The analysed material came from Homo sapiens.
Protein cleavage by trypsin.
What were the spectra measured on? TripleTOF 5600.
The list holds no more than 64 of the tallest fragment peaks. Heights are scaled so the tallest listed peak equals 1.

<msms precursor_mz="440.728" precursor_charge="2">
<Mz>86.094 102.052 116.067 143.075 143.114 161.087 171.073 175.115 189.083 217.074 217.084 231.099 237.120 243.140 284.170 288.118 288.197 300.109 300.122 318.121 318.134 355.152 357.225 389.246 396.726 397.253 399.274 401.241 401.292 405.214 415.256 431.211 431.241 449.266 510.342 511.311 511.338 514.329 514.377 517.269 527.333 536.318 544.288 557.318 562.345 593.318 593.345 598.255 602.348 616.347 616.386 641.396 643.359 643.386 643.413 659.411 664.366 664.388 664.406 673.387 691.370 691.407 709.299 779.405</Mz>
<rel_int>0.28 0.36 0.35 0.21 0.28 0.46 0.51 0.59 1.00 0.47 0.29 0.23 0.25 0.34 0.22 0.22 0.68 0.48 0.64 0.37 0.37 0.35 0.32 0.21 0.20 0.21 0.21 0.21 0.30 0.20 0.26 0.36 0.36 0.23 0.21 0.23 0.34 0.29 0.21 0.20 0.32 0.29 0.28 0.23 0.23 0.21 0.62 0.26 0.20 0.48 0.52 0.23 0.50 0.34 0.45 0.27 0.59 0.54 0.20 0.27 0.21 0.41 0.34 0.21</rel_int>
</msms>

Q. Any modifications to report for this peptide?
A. No, nothing to report.

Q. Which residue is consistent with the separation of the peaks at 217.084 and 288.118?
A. The two peaks differ by 71.034; this matches alanine (A), residue mass 71.037.

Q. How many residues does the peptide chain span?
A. Residue count: 8.

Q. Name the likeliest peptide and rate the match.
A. TDAGFTLR
Probability: 0.99
Other candidates: none

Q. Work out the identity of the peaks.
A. 86.094 imm L/I | 189.083 a2 | 217.084 b2 | 288.118 b3 | 389.246 y3 | 536.318 y4 | 593.345 y5 | 664.388 y6 | 779.405 y7

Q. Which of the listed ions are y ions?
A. y3, y4, y5, y6 and y7.

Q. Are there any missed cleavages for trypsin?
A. None.

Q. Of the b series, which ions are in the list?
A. b2 and b3.

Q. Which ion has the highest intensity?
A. The peak at m/z 189.083 belongs to a2, i.e. the first 2 residues (TD), charge 1+, minus CO.